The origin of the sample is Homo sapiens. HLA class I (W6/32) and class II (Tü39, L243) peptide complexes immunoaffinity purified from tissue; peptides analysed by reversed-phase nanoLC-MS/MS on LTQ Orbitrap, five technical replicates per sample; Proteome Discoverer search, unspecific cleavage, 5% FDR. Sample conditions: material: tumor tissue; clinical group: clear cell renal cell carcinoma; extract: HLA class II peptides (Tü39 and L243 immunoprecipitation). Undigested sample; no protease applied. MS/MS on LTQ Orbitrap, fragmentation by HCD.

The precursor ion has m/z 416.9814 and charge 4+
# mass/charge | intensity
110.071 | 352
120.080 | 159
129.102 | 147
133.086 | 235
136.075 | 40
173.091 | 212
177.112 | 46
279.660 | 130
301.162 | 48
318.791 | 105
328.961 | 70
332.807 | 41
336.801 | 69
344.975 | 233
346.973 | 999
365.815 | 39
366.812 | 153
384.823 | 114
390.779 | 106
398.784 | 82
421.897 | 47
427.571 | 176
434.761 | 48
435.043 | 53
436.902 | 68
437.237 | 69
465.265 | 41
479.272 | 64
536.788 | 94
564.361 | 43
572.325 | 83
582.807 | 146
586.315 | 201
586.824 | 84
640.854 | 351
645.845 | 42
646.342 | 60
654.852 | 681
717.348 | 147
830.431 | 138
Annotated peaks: 110.071 (imm(H)), 173.091 (y2), 301.162 (b3), 436.902 (b11(3+)), 437.237 (b11(3+)+i), 479.272 (internal KNVH), 536.788 (b9(2+)), 645.845 (b11-H2O(2+)), 646.342 (b11-NH3(2+)), 654.852 (b11(2+)), 717.348 (b6), 830.431 (b7)
Best match: SGRWVMLKNVHLAPG (99%)
Calculated monoisotopic mass: 1663.8981 Da
Share of listed intensity explained: 33%
Bond coverage: 6 of 14
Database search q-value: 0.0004
Precursor neutral mass: 1663.896 Da